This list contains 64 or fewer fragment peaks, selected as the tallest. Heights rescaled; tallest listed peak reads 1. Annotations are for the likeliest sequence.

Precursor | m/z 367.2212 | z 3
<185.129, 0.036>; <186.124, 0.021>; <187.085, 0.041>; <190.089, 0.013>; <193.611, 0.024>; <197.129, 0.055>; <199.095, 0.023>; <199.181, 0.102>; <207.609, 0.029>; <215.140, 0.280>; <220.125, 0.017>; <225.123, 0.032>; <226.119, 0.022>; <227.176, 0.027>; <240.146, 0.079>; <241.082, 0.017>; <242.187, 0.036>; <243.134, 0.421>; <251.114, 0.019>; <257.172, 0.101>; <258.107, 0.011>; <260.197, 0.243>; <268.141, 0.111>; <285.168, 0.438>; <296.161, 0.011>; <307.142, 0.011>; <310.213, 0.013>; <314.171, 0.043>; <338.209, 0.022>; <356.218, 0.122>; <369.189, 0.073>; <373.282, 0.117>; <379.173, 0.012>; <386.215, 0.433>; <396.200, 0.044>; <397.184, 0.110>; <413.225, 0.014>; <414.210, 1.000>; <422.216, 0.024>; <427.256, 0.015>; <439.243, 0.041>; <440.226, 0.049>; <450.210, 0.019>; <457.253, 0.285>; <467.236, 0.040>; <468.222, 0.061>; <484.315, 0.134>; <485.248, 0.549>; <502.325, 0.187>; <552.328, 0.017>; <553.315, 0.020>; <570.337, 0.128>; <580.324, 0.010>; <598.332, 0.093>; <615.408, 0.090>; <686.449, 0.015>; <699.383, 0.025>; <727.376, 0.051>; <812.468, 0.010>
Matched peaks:
y2 +IK: 260.197
y3 +L: 373.282
y4 +E: 502.325
y5 +L: 615.408
y6 +A: 686.449
b2 +RQ: 285.168
b3 +E: 414.210
b3++: 207.609
b4 +A: 485.248
b5 +L: 598.332
b6 +E: 727.376
y2-H2O: 242.187
y4-H2O: 484.315
b2-NH3: 268.141
b3-H2O: 396.200
b3-NH3: 397.184
b3-NH3++: 199.095
b4-H2O: 467.236
b4-NH3: 468.222
b5-H2O: 580.324
a2: 257.172
a3: 386.215
a4: 457.253
a5: 570.337
a6: 699.383
int(AL): 185.129
int(LI-CO): 199.181
int(LE-CO): 215.140
int(LE-H2O): 225.123
int(LI): 227.176
int(LE): 243.134
int(QE): 258.107
int(EAL-H2O): 296.161
int(EAL): 314.171
int(LEL-H2O): 338.209
int(LEL): 356.218
int(ALEL): 427.256
Ranked matches:
1. RQEALELIK [firm]
PTMs: none; Elemental formula: C48H86N14O15; Calculated monoisotopic mass: 1098.6397 Da; Cleavages seen: 6 of 8; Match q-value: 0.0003; Order taken from the database: R1-Q2, I8-K9

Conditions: Enzyme: trypsin. Instrument used: Q Exactive. Fragmentation used: HCD.